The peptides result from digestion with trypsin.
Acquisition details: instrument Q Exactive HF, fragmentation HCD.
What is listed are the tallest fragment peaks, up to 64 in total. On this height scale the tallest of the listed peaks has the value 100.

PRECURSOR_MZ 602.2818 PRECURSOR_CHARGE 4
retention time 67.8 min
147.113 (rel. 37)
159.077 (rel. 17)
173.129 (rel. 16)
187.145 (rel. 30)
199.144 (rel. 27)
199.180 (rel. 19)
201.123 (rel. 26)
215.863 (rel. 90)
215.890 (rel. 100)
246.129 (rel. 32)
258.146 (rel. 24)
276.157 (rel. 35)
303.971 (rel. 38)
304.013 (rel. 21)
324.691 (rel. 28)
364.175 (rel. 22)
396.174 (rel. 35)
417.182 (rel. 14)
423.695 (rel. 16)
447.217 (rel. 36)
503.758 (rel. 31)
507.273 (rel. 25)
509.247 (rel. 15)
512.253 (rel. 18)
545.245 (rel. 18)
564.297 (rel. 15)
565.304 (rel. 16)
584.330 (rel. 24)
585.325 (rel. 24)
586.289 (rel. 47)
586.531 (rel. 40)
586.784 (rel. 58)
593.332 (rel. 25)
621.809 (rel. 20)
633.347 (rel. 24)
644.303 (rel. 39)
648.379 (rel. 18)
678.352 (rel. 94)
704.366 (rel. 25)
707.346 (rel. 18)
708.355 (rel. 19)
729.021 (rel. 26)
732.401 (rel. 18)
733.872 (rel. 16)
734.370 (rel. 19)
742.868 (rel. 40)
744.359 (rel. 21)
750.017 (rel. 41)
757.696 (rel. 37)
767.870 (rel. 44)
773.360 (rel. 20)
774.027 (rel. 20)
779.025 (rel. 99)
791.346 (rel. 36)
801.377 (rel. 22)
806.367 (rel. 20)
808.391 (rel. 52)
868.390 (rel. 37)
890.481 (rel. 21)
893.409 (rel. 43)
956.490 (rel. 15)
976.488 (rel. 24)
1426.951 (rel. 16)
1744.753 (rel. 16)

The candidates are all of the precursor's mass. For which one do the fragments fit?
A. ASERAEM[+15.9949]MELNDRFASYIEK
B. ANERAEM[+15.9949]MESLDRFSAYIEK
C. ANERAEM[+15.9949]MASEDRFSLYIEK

A = ASERAEM[+15.9949]MELNDRFASYIEK. Ion types: b and y; matched: 13 for A, 5 for B and 4 for C.

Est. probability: 99%
Peaks accounted for:
147.113  y1
159.077  b2
258.146  y2-18
276.157  y2
396.174  b7^2+
507.273  y8^2+
621.809  y10^2+
644.303  b6
678.352  y11^2+
733.872  y12-18^2+
734.370  y12-17^2+
742.868  y12^2+
750.017  y18^3+
779.025  y19^3+
791.346  b7
808.391  y13^2+